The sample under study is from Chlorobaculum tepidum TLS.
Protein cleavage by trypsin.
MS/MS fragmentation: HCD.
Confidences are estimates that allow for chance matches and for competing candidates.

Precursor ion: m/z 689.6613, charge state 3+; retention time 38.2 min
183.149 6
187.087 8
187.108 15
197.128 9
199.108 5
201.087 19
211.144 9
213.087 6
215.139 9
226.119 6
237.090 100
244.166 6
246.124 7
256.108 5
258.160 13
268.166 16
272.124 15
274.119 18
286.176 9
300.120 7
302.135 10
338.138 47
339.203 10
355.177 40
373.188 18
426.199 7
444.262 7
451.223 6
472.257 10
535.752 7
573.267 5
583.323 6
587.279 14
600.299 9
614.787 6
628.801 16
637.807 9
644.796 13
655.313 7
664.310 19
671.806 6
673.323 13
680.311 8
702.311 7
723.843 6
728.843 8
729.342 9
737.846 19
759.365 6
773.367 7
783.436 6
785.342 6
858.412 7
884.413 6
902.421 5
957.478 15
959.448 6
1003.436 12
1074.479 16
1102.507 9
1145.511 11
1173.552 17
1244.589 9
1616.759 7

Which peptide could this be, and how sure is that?
  VSWVDNKGASETAEAAITAM(+15.99) [0.99]

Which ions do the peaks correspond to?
{"237.090": "y2", "338.138": "y3", "451.223": "y4", "187.108": "b2", "373.188": "b3", "472.257": "b4", "587.279": "b5", "957.478": "b9", "1173.552": "b11", "637.807": "b12^2", "673.323": "b13^2", "737.846": "b14^2", "773.367": "b15^2", "1616.759": "b16", "355.177": "b3-18", "628.801": "b12-18^2", "728.843": "b14-18^2", "444.262": "a4", "197.128": "internal-IT-18", "201.087": "internal-AE", "215.139": "internal-IT", "246.124": "internal-SW-28", "256.108": "internal-SW-18", "268.166": "internal-AIT-18", "272.124": "internal-AEA", "274.119": "internal-SW", "286.176": "internal-AIT", "302.135": "internal-ETA", "729.342": "b14-18^2 M+1"}

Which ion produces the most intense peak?
The signal at m/z 237.090 corresponds to y2, namely the last 2 residues (AM), charge 1+.